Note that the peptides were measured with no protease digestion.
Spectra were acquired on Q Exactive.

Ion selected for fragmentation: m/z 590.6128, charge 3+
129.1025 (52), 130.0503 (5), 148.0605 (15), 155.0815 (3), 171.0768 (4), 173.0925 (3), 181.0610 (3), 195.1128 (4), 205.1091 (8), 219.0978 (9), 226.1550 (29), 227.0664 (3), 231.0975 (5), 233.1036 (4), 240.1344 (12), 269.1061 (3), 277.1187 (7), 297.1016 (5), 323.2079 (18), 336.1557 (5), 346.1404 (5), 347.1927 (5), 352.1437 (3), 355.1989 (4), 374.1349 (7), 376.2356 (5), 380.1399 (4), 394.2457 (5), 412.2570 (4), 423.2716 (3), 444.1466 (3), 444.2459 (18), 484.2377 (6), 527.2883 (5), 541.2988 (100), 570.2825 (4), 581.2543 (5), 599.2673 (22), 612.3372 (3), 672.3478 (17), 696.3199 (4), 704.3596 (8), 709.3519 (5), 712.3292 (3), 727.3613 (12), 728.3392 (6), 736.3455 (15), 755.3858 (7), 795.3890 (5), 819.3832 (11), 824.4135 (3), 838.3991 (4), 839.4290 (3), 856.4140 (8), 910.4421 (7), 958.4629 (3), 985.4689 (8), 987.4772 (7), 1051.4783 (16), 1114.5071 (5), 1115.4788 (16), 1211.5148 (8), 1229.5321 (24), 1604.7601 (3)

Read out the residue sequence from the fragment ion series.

With m/z 590.6128 and charge 3+, the precursor has a neutral mass of 1768.817 Da.

Stepping through the y ions from the C-terminus, beginning from water plus a proton (19.018):
y1 148.0605: +129.0427 = E
y2 219.0978: +71.0373 = A
y3 347.1927: +128.0949 = K
y4 444.2459: +97.0532 = P
y5 541.2988: +97.0529 = P
Last y ion to MH+: 1228.53 = a gap that this step does not resolve

b ladder (N-terminus first), start = proton (1.007):
b? 227.0664: +226.0591 = a gap that this step does not resolve
b? 374.1349: +147.0685 = F
b? 856.4140: +482.2791 = a gap that this step does not resolve
b? 985.4689: +129.0549 = E
b? 1114.5071: +129.0382 = E
b? 1229.5321: +115.0250 = D

Sequence with mass gaps: [gap 226.0591]F[gap 482.2791]EEDPPKAE.

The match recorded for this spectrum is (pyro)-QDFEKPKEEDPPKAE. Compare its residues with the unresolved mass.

Gap 226.0591 -> (pyro)-QD (226.059)
Gap 482.2791 -> EKPK (482.285)
The whole peptide comes to 1768.816 Da, against 1768.817 measured.

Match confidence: high
Fragment annotation: y1 148.0605, y2 219.0978, y3 347.1927, y4 444.2459, y5 541.2988, y10²⁺ 570.2825, b2 227.0664, b3 374.1349, b7 856.4140, b8 985.4689, b9 1114.5071, b10 1229.5321, b12²⁺ 712.3292, y1-H2O 130.0503, b10-H2O 1211.5148, b14-H2O 1604.7601, a3 346.1404, internal PP 195.1128, internal KP 226.1550, internal FE 277.1187, internal PPK 323.2079, internal EKP 355.1989, internal PPKA 394.2457, internal PKEE 484.2377, internal PKEED 599.2673, internal PKEEDP 696.3199